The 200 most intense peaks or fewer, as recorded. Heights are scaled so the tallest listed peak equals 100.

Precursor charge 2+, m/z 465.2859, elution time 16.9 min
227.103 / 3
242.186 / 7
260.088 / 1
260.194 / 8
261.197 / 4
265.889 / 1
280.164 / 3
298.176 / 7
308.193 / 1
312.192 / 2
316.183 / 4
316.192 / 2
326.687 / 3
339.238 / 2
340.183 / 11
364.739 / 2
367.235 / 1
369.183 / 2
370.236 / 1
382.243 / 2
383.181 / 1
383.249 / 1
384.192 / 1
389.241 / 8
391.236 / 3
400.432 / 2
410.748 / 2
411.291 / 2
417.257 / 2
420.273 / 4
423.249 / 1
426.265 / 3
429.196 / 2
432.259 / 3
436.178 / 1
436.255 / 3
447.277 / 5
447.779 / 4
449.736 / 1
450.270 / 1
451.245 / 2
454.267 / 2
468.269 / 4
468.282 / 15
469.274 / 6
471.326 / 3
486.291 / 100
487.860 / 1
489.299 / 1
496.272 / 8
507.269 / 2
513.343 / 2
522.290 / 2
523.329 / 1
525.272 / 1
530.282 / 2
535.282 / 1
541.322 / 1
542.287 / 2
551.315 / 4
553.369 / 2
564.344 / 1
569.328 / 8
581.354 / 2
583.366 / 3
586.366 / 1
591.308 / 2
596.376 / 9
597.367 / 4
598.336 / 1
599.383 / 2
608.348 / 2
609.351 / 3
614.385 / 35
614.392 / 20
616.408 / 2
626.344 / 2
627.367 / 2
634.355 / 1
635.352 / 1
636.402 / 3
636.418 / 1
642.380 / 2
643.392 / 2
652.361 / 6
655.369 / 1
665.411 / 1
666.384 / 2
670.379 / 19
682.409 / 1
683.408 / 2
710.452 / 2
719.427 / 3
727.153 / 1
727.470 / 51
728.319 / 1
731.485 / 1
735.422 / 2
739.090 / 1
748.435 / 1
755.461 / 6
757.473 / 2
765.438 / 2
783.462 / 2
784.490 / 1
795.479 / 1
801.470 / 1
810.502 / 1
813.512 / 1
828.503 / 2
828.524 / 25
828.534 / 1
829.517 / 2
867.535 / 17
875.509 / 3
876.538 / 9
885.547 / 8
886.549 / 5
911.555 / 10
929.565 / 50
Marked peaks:
- 227.103: int. PE
- 242.186: y2-H2O
- 260.194: y2
- 298.176: b3-H2O
- 316.183: b3
- 326.687: b6-H2O^2
- 339.238: int. LKP
- 389.241: y3
- 426.265: b4-H2O
- 468.282: y4-H2O
- 469.274: y4-NH3
- 486.291: y4
- 523.329: b5-H2O
- 596.376: y5-H2O
- 597.367: y5-NH3
- 614.385: y5
- 642.380: a6
- 652.361: b6-H2O
- 670.379: b6
- 710.452: y6-NH3
- 727.470: y6
- 755.461: a7
- 765.438: b7-H2O
- 783.462: b7
- 810.502: y7-H2O
- 828.524: y7
- 929.565: precursor
Shortlist:
* TTLKPELK (prob. 99%)
PTMs: none | Calculated monoisotopic mass: 928.5593 Da | Error: -2.2 ppm | Share of listed intensity explained: 61% | Bond coverage: 7 of 7 | Taxon: Flavobacterium johnsoniae | Precursor neutral mass: 928.557 Da | Residues whose order the peaks leave open: none

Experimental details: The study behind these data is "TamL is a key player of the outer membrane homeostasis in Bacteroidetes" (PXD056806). The specimen is from Flavobacterium johnsoniae. Recorded for this sample: medium: CYE medium. The digesting enzyme was trypsin. These spectra were measured on timsTOF Pro.